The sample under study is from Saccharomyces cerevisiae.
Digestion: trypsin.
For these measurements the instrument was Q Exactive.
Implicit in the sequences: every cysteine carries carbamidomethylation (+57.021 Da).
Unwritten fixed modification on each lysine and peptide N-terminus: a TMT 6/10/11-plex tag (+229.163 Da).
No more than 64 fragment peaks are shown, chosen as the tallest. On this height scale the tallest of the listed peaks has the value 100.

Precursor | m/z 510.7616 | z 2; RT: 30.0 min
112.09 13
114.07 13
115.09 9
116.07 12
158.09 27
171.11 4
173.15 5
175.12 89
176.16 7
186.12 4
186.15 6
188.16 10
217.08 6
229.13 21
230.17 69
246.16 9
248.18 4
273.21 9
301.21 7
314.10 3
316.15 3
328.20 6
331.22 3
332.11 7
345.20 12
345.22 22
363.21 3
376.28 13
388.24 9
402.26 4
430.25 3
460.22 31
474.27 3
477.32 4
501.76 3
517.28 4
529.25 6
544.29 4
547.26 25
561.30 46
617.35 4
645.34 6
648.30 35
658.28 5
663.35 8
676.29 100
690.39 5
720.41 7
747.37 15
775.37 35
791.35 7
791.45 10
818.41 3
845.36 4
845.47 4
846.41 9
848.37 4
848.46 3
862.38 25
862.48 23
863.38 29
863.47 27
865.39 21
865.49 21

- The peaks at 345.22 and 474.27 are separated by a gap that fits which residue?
  That is a gap of 129.05, so it matches glutamate (E) (residue mass 129.04).

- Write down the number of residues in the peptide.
  The peptide is 7 residues long.

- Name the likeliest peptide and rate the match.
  {"DDSEVAR": "99%"}

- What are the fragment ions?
  112.09 is imm. R-NH3, 158.09 is y1-NH3+, 171.11 is internal-VA, 175.12 is y1+, 217.08 is internal-SE, 229.13 is y2-NH3+, 230.17 is cleaved tag, 246.16 is y2+, 314.10 is internal-DSE-H2O, 316.15 is internal-SEV, 328.20 is y3-NH3+, 332.11 is internal-DSE, 345.20 is b1+, 345.22 is y3+, 460.22 is b2+, 474.27 is y4+, 501.76 is precursor-H2O++, 529.25 is b3-H2O+, 547.26 is b3+, 561.30 is y5+, 648.30 is a4+, 676.29 is b4+, 747.37 is a5+, 775.37 is b5+, 818.41 is a6+, 846.41 is b6+

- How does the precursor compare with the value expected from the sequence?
  A theoretical m/z of 510.7616 puts the error at 0.0 ppm.

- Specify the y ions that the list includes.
  y1, y2, y3, y4 and y5.